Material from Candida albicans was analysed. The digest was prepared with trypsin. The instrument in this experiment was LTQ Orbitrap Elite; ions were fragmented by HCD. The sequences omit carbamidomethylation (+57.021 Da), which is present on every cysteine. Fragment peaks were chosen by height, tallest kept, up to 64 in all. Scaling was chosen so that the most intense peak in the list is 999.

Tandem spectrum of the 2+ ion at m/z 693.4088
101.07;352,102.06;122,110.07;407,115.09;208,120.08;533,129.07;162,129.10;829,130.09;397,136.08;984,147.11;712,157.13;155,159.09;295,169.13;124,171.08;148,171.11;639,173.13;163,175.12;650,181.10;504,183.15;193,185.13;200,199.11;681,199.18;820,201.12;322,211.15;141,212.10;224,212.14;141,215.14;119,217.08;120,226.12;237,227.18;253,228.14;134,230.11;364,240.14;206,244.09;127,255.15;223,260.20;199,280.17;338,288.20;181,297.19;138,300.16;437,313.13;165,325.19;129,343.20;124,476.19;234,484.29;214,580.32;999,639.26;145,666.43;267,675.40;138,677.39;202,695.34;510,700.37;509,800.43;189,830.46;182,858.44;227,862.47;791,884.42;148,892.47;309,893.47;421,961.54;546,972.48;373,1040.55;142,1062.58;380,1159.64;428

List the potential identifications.
ILPTVGQNTTTIK (99%)

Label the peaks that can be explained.
147.11 y1 +K
260.20 y2 +I
677.39 y6
862.47 y8 +GQ
961.54 y9 +V
1062.58 y10 +T
1159.64 y11 +P
580.32 y11++
227.18 b2 +IL
129.10 y1-H2O
130.09 y1-NH3
199.18 a2
101.07 imm(Q)

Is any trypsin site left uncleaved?
Missed cleavages: none.